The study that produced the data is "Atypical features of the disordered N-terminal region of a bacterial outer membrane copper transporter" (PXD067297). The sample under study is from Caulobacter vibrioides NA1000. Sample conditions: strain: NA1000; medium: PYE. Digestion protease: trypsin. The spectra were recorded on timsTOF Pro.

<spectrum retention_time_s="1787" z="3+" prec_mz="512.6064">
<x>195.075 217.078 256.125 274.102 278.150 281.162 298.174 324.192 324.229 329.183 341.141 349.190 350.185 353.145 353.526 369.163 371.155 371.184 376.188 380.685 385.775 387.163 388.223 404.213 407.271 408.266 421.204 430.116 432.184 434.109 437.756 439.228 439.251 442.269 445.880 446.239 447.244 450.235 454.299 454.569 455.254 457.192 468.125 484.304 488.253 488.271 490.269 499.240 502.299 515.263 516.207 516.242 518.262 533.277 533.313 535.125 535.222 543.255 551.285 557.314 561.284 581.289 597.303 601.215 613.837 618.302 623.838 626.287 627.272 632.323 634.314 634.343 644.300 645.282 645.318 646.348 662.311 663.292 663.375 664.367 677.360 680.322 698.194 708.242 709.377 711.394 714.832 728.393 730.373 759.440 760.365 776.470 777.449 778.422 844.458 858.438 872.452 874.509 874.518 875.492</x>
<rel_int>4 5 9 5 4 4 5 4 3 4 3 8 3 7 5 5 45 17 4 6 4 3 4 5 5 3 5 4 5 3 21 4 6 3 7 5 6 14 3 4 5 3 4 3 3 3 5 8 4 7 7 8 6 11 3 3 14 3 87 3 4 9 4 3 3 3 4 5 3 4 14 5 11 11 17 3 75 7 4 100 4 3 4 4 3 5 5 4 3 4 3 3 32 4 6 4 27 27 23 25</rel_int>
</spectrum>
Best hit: KYPGSEPLLTTAMK
Probability: 0.99
Molecular formula: C69H114N16O21S
Matched intensity: 59%
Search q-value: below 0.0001
Peak labels: {"int. GSE": 274.102, "y2": 278.150, "int. PLL": 324.229, "y3": 349.190, "int. PGSE": 371.155, "b7-H2O 2+": 371.184, "y8 2+": 437.756, "b4": 446.239, "y4": 450.235, "b5-H2O": 515.263, "b5-NH3": 516.242, "b5": 533.277, "y5": 551.285, "int. PGSEPL": 581.289, "y12-H2O 2+": 613.837, "a6": 634.314, "b6-H2O": 644.300, "b6-NH3": 645.282, "y6-H2O": 646.348, "b6": 662.311, "y6": 664.367, "y7-H2O": 759.440, "y7": 777.449, "a8": 844.458, "b8": 872.452, "y8": 874.509}